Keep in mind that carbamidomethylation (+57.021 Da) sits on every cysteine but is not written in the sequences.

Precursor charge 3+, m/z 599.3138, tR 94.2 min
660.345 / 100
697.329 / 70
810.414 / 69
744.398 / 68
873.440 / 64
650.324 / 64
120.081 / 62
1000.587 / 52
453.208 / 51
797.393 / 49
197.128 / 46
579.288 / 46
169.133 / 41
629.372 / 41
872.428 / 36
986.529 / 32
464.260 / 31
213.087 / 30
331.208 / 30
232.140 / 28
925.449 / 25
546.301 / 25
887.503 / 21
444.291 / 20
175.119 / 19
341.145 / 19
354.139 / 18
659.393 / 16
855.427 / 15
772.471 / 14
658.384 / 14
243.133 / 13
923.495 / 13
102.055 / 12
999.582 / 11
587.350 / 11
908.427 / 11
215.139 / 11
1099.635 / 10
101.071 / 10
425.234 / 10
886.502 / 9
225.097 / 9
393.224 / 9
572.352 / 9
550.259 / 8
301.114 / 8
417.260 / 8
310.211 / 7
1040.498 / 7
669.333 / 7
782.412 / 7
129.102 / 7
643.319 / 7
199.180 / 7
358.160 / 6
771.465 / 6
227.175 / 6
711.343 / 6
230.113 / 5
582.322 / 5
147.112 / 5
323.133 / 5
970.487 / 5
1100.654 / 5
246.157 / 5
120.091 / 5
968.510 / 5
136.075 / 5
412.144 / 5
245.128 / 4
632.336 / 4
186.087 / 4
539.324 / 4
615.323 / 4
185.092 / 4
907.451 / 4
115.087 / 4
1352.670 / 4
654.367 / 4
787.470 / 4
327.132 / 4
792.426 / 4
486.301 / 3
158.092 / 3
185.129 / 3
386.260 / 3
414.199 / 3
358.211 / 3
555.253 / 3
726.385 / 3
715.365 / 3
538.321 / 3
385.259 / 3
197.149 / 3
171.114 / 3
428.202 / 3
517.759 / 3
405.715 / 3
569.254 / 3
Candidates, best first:
  SHEVPFILEDGQIVGR [very high]
Mods: none
Chemical formula: C80H126N22O25
Precursor mass error: -3.8 ppm
Backbone bonds with an ion: 14 of 15
Measured neutral mass: 1794.920 Da
Residues the ladder does not order: S1-H2
Matched peaks:
y1+	175.119
y2+	232.140
y3+	331.208
y4+	444.291
y5+	572.352
y6+	629.372
y7+	744.398
y8+	873.440
y9+	986.529
b2+	225.097
b3+	354.139
b4+	453.208
b5+	550.259
b6+	697.329
b7+	810.414
b7++	405.715
b8+	923.495
y1-NH3+	158.092
y7-H2O+	726.385
y8-H2O+	855.427
y9-H2O+	968.510
y11-NH3++	615.323
a6+	669.333
a7+	782.412
int VP-CO	169.133
int GQ	186.087
int VP	197.128
int IL-CO	199.180
int LE-CO	215.139
int IL	227.175
int LE	243.133
int PF	245.128
int DGQ	301.114
int LED	358.160
int PFI	358.211
int DGQI	414.199
int PFILED	715.365
Imm-Q	101.071
Imm-E	102.055
Imm-F	120.081
Probable co-eluting peptide: RFLENPDQFADAFAR, 3+, precursor 599.63. Ions: y2+ 246.157, y3+ 393.224, b3+ 417.260, y4+ 464.260, b4+ 546.301, y5+ 579.288, y6+ 650.324, b5+ 660.345, y7+ 797.393, b7+ 872.428, y8+ 925.449

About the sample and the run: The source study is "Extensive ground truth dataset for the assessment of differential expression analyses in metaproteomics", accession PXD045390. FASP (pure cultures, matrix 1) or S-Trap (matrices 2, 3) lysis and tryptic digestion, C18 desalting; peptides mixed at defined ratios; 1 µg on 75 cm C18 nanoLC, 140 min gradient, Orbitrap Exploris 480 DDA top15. The peptides come from proteins digested with trypsin. Spectra were recorded on Orbitrap Exploris 480 using HCD fragmentation.